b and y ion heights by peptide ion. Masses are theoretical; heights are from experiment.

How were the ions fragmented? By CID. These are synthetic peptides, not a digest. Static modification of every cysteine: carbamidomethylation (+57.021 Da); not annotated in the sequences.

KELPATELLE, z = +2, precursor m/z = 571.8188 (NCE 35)
(258.145 40) <b2>
(261.145 270) <y2>
(270.163 30) <b5^2+>
(371.229 860) <b3>
(374.229 100) <y3>
(385.208 40) <b7^2+>
(441.750 460) <b8^2+>
(468.282 50) <b4>
(498.292 1000) <b9^2+>
(503.271 180) <y4>
(539.319 130) <b5>
(604.319 80) <y5>
(640.366 210) <b6>
(675.356 40) <y6>
(769.409 250) <b7>
(772.409 810) <y7>
(882.493 710) <b8>
(885.493 40) <y8>
(995.577 760) <b9>
(1014.535 20) <y9>

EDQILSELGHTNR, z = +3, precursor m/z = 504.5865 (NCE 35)
(292.649 40) <y5^2+>
(349.191 40) <y6^2+>
(390.210 10) <y3>
(413.712 130) <y7^2+>
(457.228 1000) <y8^2+>
(486.219 30) <b4>
(513.770 910) <y9^2+>
(570.312 220) <y10^2+>
(584.290 20) <y5>
(634.341 60) <y11^2+>

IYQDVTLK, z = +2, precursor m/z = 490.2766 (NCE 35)
(260.197 10) <y2>
(277.155 270) <b2>
(352.203 20) <y6^2+>
(361.245 50) <y3>
(405.213 70) <b3>
(433.735 70) <y7^2+>
(460.313 40) <y4>
(520.240 20) <b4>
(575.340 190) <y5>
(619.309 20) <b5>
(703.398 1000) <y6>
(833.440 10) <b7>
(866.462 150) <y7>

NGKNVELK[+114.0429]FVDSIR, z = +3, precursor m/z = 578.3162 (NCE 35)
(175.119 40) <y1>
(245.635 30) <y4^2+>
(288.203 30) <y2>
(295.169 20) <y5^2+>
(300.167 40) <b3>
(321.664 20) <b6^2+>
(368.703 30) <y6^2+>
(375.235 250) <y3>
(378.206 40) <b7^2+>
(414.210 30) <b4>
(489.772 390) <y7^2+>
(490.262 840) <y4>
(499.275 380) <b8^2+>
(513.278 220) <b5>
(546.314 390) <y8^2+>
(589.330 490) <y5>
(610.835 40) <y9^2+>
(622.343 160) <b10^2+>
(642.321 220) <b6>
(660.370 90) <y10^2+>
(679.857 130) <b11^2+>
(717.391 100) <y11^2+>
(723.373 40) <b12^2+>
(736.399 1000) <y6>
(755.405 330) <b7>
(779.915 70) <b13^2+>
(781.438 70) <y12^2+>
(809.949 170) <y13^2+>
(978.537 50) <y7>
(997.543 50) <b8>
(1091.621 10) <y8>

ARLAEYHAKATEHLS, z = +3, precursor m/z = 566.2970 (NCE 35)
(219.134 31) <y2>
(421.219 344) <b7^2+>
(456.738 219) <b8^2+>
(485.235 31) <y4>
(497.259 62) <y9^2+>
(520.785 94) <b9^2+>
(541.309 469) <b5>
(578.791 187) <y10^2+>
(657.320 62) <y6>
(671.349 156) <b12^2+>
(704.373 187) <b6>
(739.879 1000) <b13^2+>
(785.415 94) <y7>
(841.432 62) <b7>
(856.452 94) <y8>
(912.469 31) <b8>

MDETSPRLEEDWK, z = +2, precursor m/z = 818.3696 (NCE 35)
(333.192 340) <y2>
(376.117 10) <b3>
(448.219 30) <y3>
(577.262 60) <y4>
(580.291 20) <y9^2+>
(630.815 90) <y10^2+>
(695.336 470) <y11^2+>
(706.304 20) <y5>
(745.317 20) <b12^2+>
(752.849 30) <y12^2+>
(930.435 20) <b8>
(1059.478 100) <b9>
(1072.542 80) <y8>
(1159.574 50) <y9>
(1188.520 100) <b10>
(1260.622 30) <y10>
(1303.547 1000) <b11>
(1489.626 120) <b12>

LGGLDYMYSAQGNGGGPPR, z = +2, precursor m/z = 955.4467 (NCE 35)
(369.224 120) <y3>
(426.246 80) <y4>
(456.245 100) <b5>
(483.267 80) <y5>
(499.244 20) <y11^2+>
(540.289 210) <y6>
(580.776 40) <y12^2+>
(619.309 120) <b6>
(654.332 150) <y7>
(711.353 740) <y8>
(727.828 20) <y14^2+>
(750.349 200) <b7>
(785.341 30) <y15^2+>
(839.412 470) <y9>
(841.883 50) <y16^2+>
(870.394 50) <y17^2+>
(898.905 40) <y18^2+>
(910.449 460) <y10>
(913.412 330) <b8>
(997.481 1000) <y11>
(1000.444 90) <b9>
(1071.482 160) <b10>
(1160.544 840) <y12>
(1199.540 290) <b11>
(1256.562 80) <b12>
(1291.585 390) <y13>
(1370.604 110) <b13>
(1427.626 50) <b14>
(1454.648 280) <y14>
(1484.647 50) <b15>
(1541.669 130) <b16>
(1569.675 100) <y15>
(1735.774 10) <b18>

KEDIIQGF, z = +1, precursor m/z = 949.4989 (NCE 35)
(351.166 100) <y3>
(373.172 70) <b3>
(464.250 40) <y4>
(486.256 230) <b4>
(577.334 40) <y5>
(599.340 560) <b5>
(692.361 100) <y6>
(727.398 660) <b6>
(784.420 1000) <b7>
(821.404 50) <y7>

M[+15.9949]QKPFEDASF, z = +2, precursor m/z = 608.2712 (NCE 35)
(253.118 200) <y2>
(276.101 80) <b2>
(324.155 20) <y3>
(404.196 70) <b3>
(439.182 30) <y4>
(446.697 40) <b7^2+>
(482.216 220) <b8^2+>
(525.732 1000) <b9^2+>
(534.753 20) <y9^2+>
(568.225 40) <y5>
(648.317 50) <b5>
(777.360 120) <b6>
(812.346 130) <y7>
(892.387 90) <b7>
(940.441 70) <y8>
(963.424 370) <b8>
(1050.456 90) <b9>

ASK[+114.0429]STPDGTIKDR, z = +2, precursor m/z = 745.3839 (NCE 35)
(290.146 50) <y2>
(401.214 140) <b3>
(402.714 10) <y7^2+>
(418.241 70) <y3>
(488.246 60) <b4>
(531.325 70) <y4>
(536.767 10) <b10^2+>
(589.294 210) <b5>
(632.373 50) <y5>
(666.349 380) <y11^2+>
(689.394 880) <y6>
(709.865 160) <y12^2+>
(801.374 250) <b7>
(804.421 80) <y7>
(858.395 20) <b8>
(901.474 1000) <y8>
(959.443 40) <b9>
(1002.521 250) <y9>
(1072.527 60) <b10>
(1089.553 390) <y10>
(1200.622 30) <b11>
(1315.649 130) <b12>

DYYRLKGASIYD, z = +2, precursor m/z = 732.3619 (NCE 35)
(279.098 50) <b2>
(297.108 210) <y2>
(410.192 20) <y3>
(420.224 20) <b6^2+>
(442.161 20) <b3>
(448.735 10) <b7^2+>
(484.253 60) <b8^2+>
(497.224 30) <y4>
(511.785 20) <y9^2+>
(527.769 30) <b9^2+>
(568.261 20) <y5>
(584.311 190) <b10^2+>
(593.317 90) <y10^2+>
(598.262 220) <b4>
(625.283 110) <y6>
(665.843 270) <b11^2+>
(674.848 1000) <y11^2+>
(711.346 250) <b5>
(753.378 70) <y7>
(839.441 740) <b6>
(866.462 50) <y8>
(896.462 90) <b7>
(967.500 400) <b8>
(1022.563 40) <y9>
(1054.532 90) <b9>
(1167.616 280) <b10>
(1185.626 30) <y10>